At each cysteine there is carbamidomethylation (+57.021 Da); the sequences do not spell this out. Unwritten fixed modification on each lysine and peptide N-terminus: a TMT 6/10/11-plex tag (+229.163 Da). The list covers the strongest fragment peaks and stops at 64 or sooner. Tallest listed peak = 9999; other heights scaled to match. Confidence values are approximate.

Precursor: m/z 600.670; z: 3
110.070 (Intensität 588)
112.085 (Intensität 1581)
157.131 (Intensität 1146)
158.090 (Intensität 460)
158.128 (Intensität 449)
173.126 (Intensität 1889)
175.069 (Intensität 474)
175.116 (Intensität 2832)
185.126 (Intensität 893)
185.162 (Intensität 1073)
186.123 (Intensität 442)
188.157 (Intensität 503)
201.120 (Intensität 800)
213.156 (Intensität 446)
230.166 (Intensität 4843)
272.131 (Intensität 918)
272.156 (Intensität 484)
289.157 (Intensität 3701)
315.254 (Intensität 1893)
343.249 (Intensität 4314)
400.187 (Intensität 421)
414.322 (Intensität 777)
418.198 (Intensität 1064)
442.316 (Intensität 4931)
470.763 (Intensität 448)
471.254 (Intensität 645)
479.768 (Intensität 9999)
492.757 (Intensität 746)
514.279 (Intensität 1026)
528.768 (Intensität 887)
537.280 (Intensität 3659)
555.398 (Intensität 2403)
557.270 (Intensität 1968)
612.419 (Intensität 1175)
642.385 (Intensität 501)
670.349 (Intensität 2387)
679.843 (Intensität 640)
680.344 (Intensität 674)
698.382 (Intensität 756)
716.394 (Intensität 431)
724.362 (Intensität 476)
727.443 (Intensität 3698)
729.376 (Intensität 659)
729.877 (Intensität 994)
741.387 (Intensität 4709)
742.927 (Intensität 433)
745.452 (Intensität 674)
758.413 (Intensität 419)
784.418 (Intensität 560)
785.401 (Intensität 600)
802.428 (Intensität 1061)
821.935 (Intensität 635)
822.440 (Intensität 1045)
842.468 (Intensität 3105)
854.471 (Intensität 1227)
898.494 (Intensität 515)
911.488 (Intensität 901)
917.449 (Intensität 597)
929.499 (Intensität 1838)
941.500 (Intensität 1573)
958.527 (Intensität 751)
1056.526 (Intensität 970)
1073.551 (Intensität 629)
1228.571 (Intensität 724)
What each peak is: {"y1": 175.116, "y2": 289.157, "y3": 418.198, "y6": 758.413, "y8": 958.527, "y8++": 479.768, "y9": 1073.551, "y9++": 537.280, "y12++": 679.843, "y13++": 729.376, "b1": 343.249, "b2": 442.316, "b3": 555.398, "b4": 612.419, "b5": 727.443, "b6": 842.468, "b7": 929.499, "y1-NH3": 158.090, "y2-NH3": 272.131, "y3-H2O": 400.187, "y4-NH3": 557.270, "y5-NH3": 670.349, "y6-NH3": 741.387, "y7-NH3": 854.471, "y8-NH3": 941.500, "y8-H2O++": 470.763, "y8-NH3++": 471.254, "y9-NH3": 1056.526, "y9-NH3++": 528.768, "y11-NH3": 1228.571, "b7-H2O": 911.488, "a1": 315.254, "a2": 414.322, "int(LA-CO)": 157.131, "int(SL-CO)": 173.126, "int(LA)": 185.126, "int(VL-CO)": 185.162, "int(SL)": 201.120, "int(VL)": 213.156, "int(SLA)": 272.156, "Imm-R-NH3": 112.085, "intact tag": 230.166, "y12++ iso1": 680.344, "y13++ iso1": 729.877}
Top candidate: LVLGDN(deam)SLAIRENR, very high
Theoretical neutral mass: 1799.0104 Da
Cleavages seen: 11 of 13
Organism: Mus musculus

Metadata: The sample is from Mus musculus. Protease: trypsin. Data were collected with HCD fragmentation on Orbitrap Exploris 240.